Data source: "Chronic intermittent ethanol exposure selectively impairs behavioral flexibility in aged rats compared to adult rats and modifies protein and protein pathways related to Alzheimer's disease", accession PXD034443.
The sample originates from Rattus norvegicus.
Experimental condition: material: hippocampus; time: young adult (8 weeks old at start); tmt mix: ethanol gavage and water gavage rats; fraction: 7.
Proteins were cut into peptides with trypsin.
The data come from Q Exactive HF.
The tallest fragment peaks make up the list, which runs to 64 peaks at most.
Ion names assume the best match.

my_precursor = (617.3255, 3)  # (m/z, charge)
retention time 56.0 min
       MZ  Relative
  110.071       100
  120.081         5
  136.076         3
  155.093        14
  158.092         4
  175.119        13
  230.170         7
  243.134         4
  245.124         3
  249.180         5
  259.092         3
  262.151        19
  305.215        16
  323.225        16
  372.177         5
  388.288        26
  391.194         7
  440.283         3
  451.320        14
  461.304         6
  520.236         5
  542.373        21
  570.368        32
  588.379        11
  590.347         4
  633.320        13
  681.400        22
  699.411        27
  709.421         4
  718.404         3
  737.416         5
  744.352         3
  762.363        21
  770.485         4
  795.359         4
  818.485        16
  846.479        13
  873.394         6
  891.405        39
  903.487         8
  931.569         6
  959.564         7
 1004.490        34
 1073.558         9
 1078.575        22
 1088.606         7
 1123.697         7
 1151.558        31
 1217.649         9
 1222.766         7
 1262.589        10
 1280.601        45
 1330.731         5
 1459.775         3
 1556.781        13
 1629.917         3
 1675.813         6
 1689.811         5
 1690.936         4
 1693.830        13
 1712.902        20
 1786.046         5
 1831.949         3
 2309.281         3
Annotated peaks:
175.119,y1 +R
262.151,y2 +S
391.194,y3 +E
520.236,y4 +E
633.320,y5 +L
762.363,y6 +E
891.405,y7 +E
1004.490,y8 +L
1151.558,y9 +F
1280.601,y10 +E
1712.902,y11 +K[TMTpro]
570.368,b2 +HK[TMTpro]
699.411,b3 +E
846.479,b4 +F
959.564,b5 +L
1088.606,b6 +E
1217.649,b7 +E
1330.731,b8 +L
1459.775,b9 +E
158.092,y1-NH3
245.124,y2-NH3
744.352,y6-H2O
873.394,y7-H2O
1262.589,y10-H2O
681.400,b3-H2O
542.373,a2
818.485,a4
931.569,a5
243.134,internal LE
259.092,internal EE
372.177,internal LEE
709.421,internal K[TMTpro]EF
110.071,Imm-H
120.081,Imm-F
305.215,tag ion
Top hit: HK[TMTpro]EFLEELEESR
Estimated probability: 0.99
Not ruled out: none close
Mods: a TMTpro tag on K2
Elemental formula: C75[13C]7H129N19[15N]2O27
Calculated monoisotopic mass: 1848.9542 Da
Neutral mass: 1848.955 Da
Order not shown by the fragments: none